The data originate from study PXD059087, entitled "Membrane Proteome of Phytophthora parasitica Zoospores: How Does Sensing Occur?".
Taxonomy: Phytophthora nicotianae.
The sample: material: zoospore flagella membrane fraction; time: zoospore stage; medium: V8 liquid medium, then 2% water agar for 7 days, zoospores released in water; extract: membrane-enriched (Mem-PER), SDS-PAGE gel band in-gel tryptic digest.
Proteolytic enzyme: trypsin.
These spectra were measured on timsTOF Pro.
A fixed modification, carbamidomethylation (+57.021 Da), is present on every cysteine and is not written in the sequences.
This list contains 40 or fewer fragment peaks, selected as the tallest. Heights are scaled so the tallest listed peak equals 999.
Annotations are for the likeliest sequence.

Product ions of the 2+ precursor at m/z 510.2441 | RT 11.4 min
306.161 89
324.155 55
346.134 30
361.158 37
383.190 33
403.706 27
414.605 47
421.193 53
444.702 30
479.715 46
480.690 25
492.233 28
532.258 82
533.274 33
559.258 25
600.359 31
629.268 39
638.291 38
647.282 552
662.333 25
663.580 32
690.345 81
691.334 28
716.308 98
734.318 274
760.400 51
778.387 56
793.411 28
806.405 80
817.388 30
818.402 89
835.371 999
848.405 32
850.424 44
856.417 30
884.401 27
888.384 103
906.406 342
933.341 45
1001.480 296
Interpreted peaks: 306.161 y2 +MR, 421.193 y3 +D, 647.282 y5 +PE, 734.318 y6 +S, 835.371 y7 +T, 906.406 y8 +A, 629.268 y5-H2O, 716.308 y6-H2O, 888.384 y8-H2O, 444.702 y8-H2O++
Best match: IATSPEDMR
Assignment confidence: confident
Alternatives: none found
Modifications: none
Theoretical neutral mass: 1018.4753 Da
Matched intensity: 63%
Precursor neutral mass: 1018.474 Da
Residues the ladder does not order: P5-E6, M8-R9